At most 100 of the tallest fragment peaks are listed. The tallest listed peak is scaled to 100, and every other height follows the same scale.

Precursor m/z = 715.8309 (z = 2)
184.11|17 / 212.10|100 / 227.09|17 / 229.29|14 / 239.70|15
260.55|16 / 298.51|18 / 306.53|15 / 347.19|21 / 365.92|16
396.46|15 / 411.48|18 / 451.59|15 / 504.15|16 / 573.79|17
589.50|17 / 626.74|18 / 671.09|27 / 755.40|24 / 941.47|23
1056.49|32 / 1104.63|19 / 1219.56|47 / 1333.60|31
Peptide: PNYDADSIAHAEK [99%]
Modifications: none
Molecular formula: C61H91N17O23
Calculated monoisotopic mass: 1429.6474 Da
Precursor error: -0.1 ppm
Explained intensity: 52%
Backbone bonds with an ion: 6 of 12
From protein: Phospho-2-dehydro-3-deoxyheptonate aldolase (aroF, Q8KDR4)
Residues: 239-251
Neutral mass: 1429.647 Da
Peak assignments:
| m/z | ion |
|---|---|
| 184.11 | a2 |
| 212.10 | b2 |
| 347.19 | y3 |
| 755.40 | y7 |
| 941.47 | y9 |
| 1056.49 | y10 |
| 1219.56 | y11 |
| 1333.60 | y12 |

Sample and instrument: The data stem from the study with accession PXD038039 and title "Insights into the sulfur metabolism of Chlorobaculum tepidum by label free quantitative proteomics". Sampled organism(s): Chlorobaculum tepidum TLS. Sample details: material: whole cell lysate; time: 20 hours post incubation. The protease used was trypsin. How were the ions fragmented? By HCD.